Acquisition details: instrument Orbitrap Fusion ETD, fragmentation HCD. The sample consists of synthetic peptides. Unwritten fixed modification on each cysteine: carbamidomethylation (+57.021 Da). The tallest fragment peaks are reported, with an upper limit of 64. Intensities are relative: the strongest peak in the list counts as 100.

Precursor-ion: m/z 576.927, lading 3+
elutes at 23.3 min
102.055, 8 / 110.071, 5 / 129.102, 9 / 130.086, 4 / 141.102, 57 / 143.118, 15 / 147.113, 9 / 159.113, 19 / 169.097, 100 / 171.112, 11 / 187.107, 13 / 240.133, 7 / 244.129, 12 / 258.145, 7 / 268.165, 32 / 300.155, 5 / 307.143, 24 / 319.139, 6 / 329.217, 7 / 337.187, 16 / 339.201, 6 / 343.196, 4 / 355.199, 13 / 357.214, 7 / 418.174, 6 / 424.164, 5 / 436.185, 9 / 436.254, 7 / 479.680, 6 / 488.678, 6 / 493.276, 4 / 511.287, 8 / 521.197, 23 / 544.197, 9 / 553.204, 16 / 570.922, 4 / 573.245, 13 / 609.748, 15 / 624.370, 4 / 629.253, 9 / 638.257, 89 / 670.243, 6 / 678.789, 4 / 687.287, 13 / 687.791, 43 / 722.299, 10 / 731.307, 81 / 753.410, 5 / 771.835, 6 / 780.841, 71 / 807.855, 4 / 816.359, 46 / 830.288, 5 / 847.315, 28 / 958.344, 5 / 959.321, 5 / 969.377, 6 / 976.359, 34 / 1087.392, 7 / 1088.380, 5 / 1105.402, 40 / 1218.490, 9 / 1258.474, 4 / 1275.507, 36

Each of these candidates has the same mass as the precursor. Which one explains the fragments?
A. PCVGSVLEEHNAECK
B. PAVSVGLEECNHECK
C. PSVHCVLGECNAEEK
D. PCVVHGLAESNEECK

Candidate B: PAVSVGLEECNHECK. b and y ions with a match: 4 for A, 25 for B, 2 for C and 4 for D.

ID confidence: confident
Peaks accounted for: 102.055 (E immonium); 110.071 (H immonium); 129.102 (y1-18); 130.086 (y1-17); 141.102 (a2); 143.118 (int AV-28); 147.113 (y1); 159.113 (int VS-28); 169.097 (b2); 171.112 (int AV); 187.107 (int VS); 240.133 (int AVS-18); 244.129 (int SVG); 258.145 (int AVS); 268.165 (b3); 300.155 (int GLE); 307.143 (y2); 337.187 (b4-18); 343.196 (int VSVG); 355.199 (b4); 357.214 (int AVSV); 418.174 (y3-18); 424.164 (y6^2); 436.185 (y3); 436.254 (b5-18); 479.680 (y7-18^2); 488.678 (y7^2); 493.276 (b6-18); 511.287 (b6); 544.197 (y8-18^2); 553.204 (y8^2); 570.922 (precursor-18^3); 573.245 (y4); 609.748 (y9^2); 624.370 (b7); 629.253 (y10-18^2); 638.257 (y10^2); 678.789 (y11-18^2); 687.287 (y5); 687.791 (y11^2); 722.299 (y12-18^2); 731.307 (y12^2); 753.410 (b8); 771.835 (y13-18^2); 780.841 (y13^2); 816.359 (y14^2); 830.288 (y6-17); 847.315 (y6); 958.344 (y7-18); 976.359 (y7); 1087.392 (y8-18); 1088.380 (y8-17); 1105.402 (y8); 1218.490 (y9); 1258.474 (y10-17); 1275.507 (y10)